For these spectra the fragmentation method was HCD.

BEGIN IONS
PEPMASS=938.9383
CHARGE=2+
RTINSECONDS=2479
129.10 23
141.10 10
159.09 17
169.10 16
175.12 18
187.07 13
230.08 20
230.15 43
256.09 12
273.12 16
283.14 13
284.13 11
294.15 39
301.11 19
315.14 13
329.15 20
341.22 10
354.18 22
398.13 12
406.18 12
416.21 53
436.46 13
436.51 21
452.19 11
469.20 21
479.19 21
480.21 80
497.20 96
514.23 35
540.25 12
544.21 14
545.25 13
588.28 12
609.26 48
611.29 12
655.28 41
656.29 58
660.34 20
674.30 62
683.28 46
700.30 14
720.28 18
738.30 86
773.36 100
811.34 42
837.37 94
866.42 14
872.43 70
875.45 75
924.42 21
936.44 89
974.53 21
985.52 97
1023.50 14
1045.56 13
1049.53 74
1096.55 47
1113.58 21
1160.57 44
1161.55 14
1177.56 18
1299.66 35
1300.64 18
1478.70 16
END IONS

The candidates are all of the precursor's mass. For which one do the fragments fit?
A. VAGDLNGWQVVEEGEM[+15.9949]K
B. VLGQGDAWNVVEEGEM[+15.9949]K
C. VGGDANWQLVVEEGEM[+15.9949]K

Answer: C (VGGDANWQLVVEEGEM[+15.9949]K). Matched b and y ion counts: 6 for A, 6 for B and 11 for C.

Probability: 99%
Explained peaks:
- 129.10: a2
- 159.09: imm(W)
- 187.07: internal DA
- 230.08: internal GGD
- 230.15: y2-64
- 294.15: y2
- 301.11: internal DAN
- 315.14: internal WQ
- 329.15: b4
- 341.22: internal QLV
- 416.21: y4-64
- 480.21: y4
- 497.20: b6-17
- 514.23: b6
- 609.26: y5
- 674.30: y6-64
- 683.28: b7-17
- 700.30: b7
- 720.28: y6-18
- 738.30: y6
- 773.36: y7-64
- 811.34: b8-17
- 837.37: y7
- 872.43: y8-64
- 924.42: b9-17
- 936.44: y8
- 985.52: y9-64
- 1023.50: b10-17
- 1049.53: y9
- 1113.58: y10-64
- 1160.57: y10-17
- 1177.56: y10
- 1299.66: y11-64